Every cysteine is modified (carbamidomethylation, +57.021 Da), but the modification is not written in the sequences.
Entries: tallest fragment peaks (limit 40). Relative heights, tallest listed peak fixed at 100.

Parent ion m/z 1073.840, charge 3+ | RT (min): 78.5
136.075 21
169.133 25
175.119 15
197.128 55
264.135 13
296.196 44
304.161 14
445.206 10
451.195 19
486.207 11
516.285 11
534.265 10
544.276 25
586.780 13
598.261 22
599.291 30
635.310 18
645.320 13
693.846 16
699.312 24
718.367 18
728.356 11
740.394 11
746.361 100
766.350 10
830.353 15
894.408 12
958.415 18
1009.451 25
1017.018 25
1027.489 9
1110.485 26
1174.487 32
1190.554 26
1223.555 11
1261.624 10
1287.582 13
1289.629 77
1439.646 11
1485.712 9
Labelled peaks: y1 175.119, y2 304.161, y3 451.195, y4 598.261, y5 699.312, y6 830.353, y7 958.415, y9 1174.487, y10 1287.582, b5 486.207, b6 599.291, b7 746.361, b10 1027.489, b11 1190.554, b12 1289.629, b12 2+ 645.320, b13 2+ 693.846, y4-CH4SO 534.265, y5-CH4SO 635.310, y6-CH4SO 766.350, y7-CH4SO 894.408, y9-CH4SO 1110.485, y12-CH4SO 1439.646, b7-H2O 728.356, b11-H2O 2+ 586.780, a7 718.367, int. VP-CO 169.133, int. VP 197.128, int. VPV 296.196, int. PPSY 445.206, int. PPSYV 544.276, Imm-Y 136.075
Best match: HSGGFIFPPSYVPVVMSELTDQMTFM(+15.99)ER at M+1
Chance of being right: 0.90
PTMs: oxidation on M26
Molecular formula: C145H216N34O43S3
Monoisotopic mass: 3217.4923 Da
Cleavages seen: 16 of 27

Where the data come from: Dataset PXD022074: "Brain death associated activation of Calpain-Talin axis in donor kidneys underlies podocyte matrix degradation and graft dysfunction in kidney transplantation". Species sampled: Homo sapiens. Experimental condition: run type: fraction series; material: kidney cortex biopsy, pooled; fraction: gel slice 13. Peptides were produced with trypsin as the protease. The instrument used was Q Exactive HF.